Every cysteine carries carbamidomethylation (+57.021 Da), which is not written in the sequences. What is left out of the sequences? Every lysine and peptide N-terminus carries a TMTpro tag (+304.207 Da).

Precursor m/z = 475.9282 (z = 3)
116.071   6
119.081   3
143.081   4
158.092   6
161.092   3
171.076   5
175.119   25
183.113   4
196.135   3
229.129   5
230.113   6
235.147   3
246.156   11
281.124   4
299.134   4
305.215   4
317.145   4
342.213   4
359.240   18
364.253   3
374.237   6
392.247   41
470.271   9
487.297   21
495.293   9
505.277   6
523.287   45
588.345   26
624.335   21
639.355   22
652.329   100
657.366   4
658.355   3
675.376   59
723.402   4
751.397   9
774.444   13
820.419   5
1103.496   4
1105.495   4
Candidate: SMEVSTQLAR - 0.99
Elemental formula: C53[13C]7H105N15[15N]2O20S
Monoisotopic mass: 1424.7618 Da
Cleavages seen: 9 of 9
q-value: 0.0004
Protein: Structural maintenance of chromosomes protein 3 (SMC3, Q9UQE7)
Explained peaks:
175.119,y1
246.156,y2
359.240,y3
487.297,y4
588.345,y5
675.376,y6
774.444,y7
392.247,b1
523.287,b2
652.329,b3
751.397,b4
158.092,y1-NH3
229.129,y2-NH3
342.213,y3-NH3
470.271,y4-NH3
657.366,y6-H2O
658.355,y6-NH3
505.277,b2-H2O
820.419,b5-H2O
364.253,a1
495.293,a2
624.335,a3
723.402,a4
230.113,internal TQ
299.134,internal STQ-H2O
317.145,internal STQ
305.215,intact tag

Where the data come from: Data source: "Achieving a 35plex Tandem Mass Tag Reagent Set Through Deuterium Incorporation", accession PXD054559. The specimen is from Homo sapiens. Experimental condition: material: cells. Protein digestion was performed with trypsin. Tandem mass spectra were obtained by HCD.